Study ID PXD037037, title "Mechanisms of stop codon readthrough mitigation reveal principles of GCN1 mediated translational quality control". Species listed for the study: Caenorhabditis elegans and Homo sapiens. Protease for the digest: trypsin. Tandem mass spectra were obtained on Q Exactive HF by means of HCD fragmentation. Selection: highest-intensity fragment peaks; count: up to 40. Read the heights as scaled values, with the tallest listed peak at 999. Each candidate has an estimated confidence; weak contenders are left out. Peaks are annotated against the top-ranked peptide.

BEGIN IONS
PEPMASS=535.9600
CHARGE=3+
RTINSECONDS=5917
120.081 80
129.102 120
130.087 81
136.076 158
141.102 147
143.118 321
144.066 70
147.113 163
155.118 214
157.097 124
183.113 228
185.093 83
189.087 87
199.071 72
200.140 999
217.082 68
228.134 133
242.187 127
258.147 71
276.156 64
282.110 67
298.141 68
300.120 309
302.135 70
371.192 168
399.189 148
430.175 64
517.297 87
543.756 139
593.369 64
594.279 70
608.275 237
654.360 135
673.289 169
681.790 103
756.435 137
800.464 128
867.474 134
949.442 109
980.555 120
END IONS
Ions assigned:
* 129.10 = y1-H2O
* 130.09 = y1-NH3
* 147.11 = y1
* 200.14 = a2
* 228.13 = b2
* 258.15 = y2-H2O
* 276.16 = y2
* 282.11 = int PSD-H2O
* 300.12 = int PSD
* 302.14 = int SDV
* 371.19 = int LQE
* 399.19 = int PSDV
* 517.30 = y4
* 654.36 = y5
* 867.47 = y7
* 980.56 = y8
Best hit: NIPSDVINVHLQEK
Conf.: very strong, 99%
Explained intensity: 48%; Protein's organism: Caenorhabditis elegans